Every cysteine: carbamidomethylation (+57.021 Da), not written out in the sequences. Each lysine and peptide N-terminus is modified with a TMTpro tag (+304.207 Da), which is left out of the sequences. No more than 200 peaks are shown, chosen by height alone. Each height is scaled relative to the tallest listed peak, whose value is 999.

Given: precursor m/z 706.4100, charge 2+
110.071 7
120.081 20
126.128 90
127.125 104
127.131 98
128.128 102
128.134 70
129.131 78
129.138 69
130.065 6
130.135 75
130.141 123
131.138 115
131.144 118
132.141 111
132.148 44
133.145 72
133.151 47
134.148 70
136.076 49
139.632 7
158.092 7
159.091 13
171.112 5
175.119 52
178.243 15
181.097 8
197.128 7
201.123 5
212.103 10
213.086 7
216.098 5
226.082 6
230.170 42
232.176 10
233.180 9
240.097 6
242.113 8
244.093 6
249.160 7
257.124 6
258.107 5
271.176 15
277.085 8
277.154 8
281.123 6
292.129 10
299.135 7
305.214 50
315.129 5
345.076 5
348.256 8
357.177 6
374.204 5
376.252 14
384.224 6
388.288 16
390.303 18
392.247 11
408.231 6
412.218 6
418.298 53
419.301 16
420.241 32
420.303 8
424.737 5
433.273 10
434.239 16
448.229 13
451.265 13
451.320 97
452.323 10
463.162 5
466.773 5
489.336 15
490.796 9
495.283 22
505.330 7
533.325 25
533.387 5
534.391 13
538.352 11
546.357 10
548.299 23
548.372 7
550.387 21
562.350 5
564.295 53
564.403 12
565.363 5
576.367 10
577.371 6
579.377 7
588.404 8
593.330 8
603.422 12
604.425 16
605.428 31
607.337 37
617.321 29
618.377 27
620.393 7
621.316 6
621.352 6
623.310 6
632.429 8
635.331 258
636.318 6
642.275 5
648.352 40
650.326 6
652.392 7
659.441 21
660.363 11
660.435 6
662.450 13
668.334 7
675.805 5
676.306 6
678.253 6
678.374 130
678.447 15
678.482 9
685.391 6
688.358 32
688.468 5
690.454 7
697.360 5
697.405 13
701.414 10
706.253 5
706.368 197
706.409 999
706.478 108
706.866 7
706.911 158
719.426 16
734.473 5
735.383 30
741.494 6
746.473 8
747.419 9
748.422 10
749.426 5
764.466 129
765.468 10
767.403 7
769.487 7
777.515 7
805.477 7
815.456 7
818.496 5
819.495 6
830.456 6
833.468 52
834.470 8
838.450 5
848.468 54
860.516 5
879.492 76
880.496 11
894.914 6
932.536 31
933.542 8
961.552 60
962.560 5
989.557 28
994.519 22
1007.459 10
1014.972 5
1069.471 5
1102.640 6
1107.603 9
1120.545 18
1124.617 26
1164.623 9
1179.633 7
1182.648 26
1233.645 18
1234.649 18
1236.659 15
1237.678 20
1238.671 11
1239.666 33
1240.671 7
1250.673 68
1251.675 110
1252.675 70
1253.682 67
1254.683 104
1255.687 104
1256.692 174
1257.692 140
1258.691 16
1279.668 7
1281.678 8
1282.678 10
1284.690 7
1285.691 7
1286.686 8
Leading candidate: LDDSLLYLR
Estimated probability: 99%
Formula: C58[13C]7H107N13[15N]2O19
Calculated monoisotopic mass: 1410.8043 Da
Mass error: +0.8 ppm
Matched intensity: 51%
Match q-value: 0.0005
Protein: Large ribosomal subunit protein bL19m (MRPL19, P49406)
Precursor neutral mass: 1410.805 Da
Order taken from the database: none
Peak assignments:
- tag reporter, 126.128
- tag reporter, 127.125
- tag reporter, 127.131
- tag reporter, 128.128
- tag reporter, 128.134
- tag reporter, 129.131
- tag reporter, 129.138
- tag reporter, 130.135
- tag reporter, 130.141
- tag reporter, 131.138
- tag reporter, 131.144
- tag reporter, 132.141
- tag reporter, 132.148
- tag reporter, 133.145
- tag reporter, 133.151
- tag reporter, 134.148
- immonium Y, 136.076
- y1-NH3, 158.092
- y1, 175.119
- y2-NH3, 271.176
- tag ion, 305.214
- a1, 390.303
- b1, 418.298
- b1 M+1, 419.301
- b1 M+2, 420.303
- y3-NH3, 434.239
- y3, 451.265
- a2, 505.330
- b2, 533.325
- b3, 648.352
- p-H2O++, 697.405
- p++, 706.409
- p++ M+1, 706.911
- b4, 735.383
- y6, 764.466
- y6 M+1, 765.468
- b5-H2O, 830.456
- b5, 848.468
- y7, 879.492
- y7 M+1, 880.496
- b6, 961.552
- b6 M+1, 962.560
- y8, 994.519
- b7, 1124.617

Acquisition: The sample was prepared from Homo sapiens. Experimental condition: strain: GSC456; material: glioblastoma stem cells; health: glioblastoma; fraction: 04. Enzyme: trypsin. Instrument: Orbitrap Fusion Lumos, HCD.